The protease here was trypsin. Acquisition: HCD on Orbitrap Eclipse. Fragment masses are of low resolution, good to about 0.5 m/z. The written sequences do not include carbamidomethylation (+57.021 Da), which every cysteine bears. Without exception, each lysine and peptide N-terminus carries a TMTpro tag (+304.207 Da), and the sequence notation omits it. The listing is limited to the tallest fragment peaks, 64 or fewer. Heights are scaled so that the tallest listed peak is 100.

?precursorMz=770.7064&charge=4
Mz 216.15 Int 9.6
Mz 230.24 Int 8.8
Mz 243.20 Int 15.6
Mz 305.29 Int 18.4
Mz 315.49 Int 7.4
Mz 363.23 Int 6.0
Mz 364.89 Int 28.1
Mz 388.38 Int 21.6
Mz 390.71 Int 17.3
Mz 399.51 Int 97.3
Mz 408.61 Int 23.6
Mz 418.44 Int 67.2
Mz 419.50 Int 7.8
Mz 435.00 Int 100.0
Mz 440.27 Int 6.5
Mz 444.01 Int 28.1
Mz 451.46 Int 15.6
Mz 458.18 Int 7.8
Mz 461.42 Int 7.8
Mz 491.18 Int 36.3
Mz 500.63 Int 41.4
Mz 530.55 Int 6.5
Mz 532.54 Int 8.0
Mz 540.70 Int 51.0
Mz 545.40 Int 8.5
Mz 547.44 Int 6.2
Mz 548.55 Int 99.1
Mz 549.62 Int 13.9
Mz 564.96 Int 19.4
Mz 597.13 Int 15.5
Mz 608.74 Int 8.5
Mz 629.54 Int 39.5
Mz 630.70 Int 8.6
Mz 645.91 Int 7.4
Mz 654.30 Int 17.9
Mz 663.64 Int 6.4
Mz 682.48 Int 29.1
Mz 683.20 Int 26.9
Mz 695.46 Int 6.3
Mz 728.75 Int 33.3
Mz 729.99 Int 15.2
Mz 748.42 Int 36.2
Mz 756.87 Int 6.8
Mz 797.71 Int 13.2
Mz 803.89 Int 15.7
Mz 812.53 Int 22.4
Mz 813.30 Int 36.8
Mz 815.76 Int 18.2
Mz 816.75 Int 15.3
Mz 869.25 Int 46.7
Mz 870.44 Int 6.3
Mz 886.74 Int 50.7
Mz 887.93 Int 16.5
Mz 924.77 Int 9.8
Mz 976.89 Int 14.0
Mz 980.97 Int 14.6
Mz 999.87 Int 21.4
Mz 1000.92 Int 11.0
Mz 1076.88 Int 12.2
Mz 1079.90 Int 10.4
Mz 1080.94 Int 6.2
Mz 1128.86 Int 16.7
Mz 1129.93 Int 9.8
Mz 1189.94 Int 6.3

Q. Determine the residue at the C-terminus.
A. Lysine [K].

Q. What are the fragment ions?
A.
| m/z | ion |
|---|---|
| 451.46 | y1 +K |
| 548.55 | y2 +P |
| 980.97 | y3 +K |
| 491.18 | y3(2+) |
| 1079.90 | y4 +V |
| 540.70 | y4(2+) |
| 597.13 | y5(2+) +I |
| 654.30 | y6(2+) +N |
| 748.42 | y8(2+) +MG |
| 869.25 | y10(2+) +IE |
| 976.89 | y12(2+) +SQ |
| 418.44 | b1 +L |
| 629.54 | b3 +PN |
| 315.49 | b3(2+) |
| 728.75 | b4 +V |
| 815.76 | b5 +S |
| 408.61 | b5(2+) |
| 886.74 | b6 +A |
| 999.87 | b7 +L |
| 500.63 | b7(2+) |
| 1128.86 | b8 +E |
| 530.55 | y2-H2O |
| 797.71 | b5-H2O |
| 663.64 | b10-H2O(2+) |
| 419.50 | b1 isotope |
| 549.62 | y2 isotope |
| 630.70 | b3 isotope |
| 1000.92 | b7 isotope |
| 1080.94 | y4 isotope |
| 1129.93 | b8 isotope |

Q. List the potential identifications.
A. LPNVSALESQIEMGNIVKPK
Est. probability: 99%
Other candidates: nothing close

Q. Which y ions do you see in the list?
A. y1, y2, y3, y4, y5, y6, y8, y10 and y12.